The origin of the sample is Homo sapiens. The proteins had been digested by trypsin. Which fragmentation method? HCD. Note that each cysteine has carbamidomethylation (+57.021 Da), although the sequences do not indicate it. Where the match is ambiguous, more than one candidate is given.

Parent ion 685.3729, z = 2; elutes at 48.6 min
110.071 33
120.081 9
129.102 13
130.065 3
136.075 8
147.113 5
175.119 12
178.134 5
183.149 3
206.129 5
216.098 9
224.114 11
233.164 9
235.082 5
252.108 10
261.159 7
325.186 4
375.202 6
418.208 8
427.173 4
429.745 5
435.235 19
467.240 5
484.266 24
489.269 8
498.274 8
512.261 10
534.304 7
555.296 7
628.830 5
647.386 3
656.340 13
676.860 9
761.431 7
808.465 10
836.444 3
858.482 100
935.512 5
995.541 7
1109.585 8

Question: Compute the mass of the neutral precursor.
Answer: 1368.731 Da, the result of (m/z minus 1.00728) times 2.

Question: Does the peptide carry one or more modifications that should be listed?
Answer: No modifications to list.

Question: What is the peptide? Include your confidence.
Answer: LFNHPNIVPYR (confidence 0.99)

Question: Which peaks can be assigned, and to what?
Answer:
mz,ion
175.119,y1
435.235,y3
534.304,y4
647.386,y5
761.431,y6
858.482,y7
429.745,y7++
995.541,y8
498.274,y8++
1109.585,y9
555.296,y9++
628.830,y10++
261.159,b2
375.202,b3
512.261,b4
836.444,b7
935.512,b8
418.208,y3-NH3
233.164,a2
484.266,a4
676.860,precursor-NH3++
224.114,int(NH-CO)
252.108,int(NH)
325.186,int(PNI)
110.071,H immonium
120.081,F immonium
136.075,Y immonium